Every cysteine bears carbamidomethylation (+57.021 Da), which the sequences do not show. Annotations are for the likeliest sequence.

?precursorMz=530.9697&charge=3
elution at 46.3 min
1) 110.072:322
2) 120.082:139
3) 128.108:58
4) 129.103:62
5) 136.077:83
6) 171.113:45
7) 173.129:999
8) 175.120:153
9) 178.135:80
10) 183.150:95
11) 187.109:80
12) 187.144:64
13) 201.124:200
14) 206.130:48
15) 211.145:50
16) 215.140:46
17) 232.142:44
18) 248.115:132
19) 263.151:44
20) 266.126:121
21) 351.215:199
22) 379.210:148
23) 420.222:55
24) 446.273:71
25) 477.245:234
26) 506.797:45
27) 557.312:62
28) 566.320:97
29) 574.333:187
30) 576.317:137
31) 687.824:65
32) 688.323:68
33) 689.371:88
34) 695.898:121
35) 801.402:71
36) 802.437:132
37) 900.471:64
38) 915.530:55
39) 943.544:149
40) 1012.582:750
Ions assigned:
175.120,y1 +R
232.142,y2 +G
446.273,y4 +TI
574.333,y5 +Q
915.530,y8 +ILN(deam)
1012.582,y9 +P
506.797,y9²⁺
695.898,y13²⁺
201.124,b2 +SL
557.312,y5-NH3
566.320,y10-H2O²⁺
173.129,a2
171.113,int LG
183.150,int PI-CO
187.144,int TI-CO
211.145,int PI
215.140,int TI
266.126,int GAH
379.210,int LGAH
110.072,immonium H
Candidate: SLLGAHPILN(deam)QTIGR (confidence 0.98)
PTMs: deamidation on N10; Formula: C70H119N21O21; Calculated monoisotopic mass: 1589.8889 Da; Precursor error: -1.0 ppm; Bond coverage: 7 of 14; Protein match: 2-phosphoxylose phosphatase 1 (PXYLP1, Q8TE99); Position in protein: 345-359; Order not shown by the fragments: S1-L2, L3-H6, I8-N10, T12-I13

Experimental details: This one is from Homo sapiens. Precursors were fragmented using HCD.